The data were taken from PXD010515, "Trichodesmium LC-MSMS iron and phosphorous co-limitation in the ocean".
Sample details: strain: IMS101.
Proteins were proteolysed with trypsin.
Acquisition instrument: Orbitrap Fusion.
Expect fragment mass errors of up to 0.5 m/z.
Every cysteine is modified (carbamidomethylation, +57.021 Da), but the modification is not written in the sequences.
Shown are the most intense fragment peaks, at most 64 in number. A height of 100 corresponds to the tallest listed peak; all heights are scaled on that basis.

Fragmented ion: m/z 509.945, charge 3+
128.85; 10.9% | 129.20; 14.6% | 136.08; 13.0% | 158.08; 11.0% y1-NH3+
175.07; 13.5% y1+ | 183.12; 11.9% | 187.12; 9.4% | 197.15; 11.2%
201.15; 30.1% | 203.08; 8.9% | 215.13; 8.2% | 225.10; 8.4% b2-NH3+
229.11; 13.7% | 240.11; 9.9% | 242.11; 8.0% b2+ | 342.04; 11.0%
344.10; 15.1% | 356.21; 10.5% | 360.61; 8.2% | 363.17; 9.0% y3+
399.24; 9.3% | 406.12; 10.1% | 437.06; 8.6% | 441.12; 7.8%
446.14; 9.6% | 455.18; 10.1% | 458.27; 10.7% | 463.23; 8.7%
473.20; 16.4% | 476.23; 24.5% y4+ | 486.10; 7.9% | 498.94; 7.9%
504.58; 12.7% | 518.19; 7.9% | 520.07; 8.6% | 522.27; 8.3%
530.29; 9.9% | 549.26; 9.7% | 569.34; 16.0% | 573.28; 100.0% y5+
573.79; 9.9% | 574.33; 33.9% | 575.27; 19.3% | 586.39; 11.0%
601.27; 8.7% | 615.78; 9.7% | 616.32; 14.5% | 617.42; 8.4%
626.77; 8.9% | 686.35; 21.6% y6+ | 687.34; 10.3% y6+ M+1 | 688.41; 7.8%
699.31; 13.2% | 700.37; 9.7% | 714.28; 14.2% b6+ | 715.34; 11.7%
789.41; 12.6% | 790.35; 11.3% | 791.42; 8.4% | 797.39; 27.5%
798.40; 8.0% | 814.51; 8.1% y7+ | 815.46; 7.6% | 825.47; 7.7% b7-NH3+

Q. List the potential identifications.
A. LQIDDEKLPLMGR
Probability: 99%

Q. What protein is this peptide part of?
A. DNA topoisomerase (ATP-hydrolyzing) (Tery_1901, Q114B8), residues 738 to 750.

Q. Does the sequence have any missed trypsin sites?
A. The peptide has 1, after K7.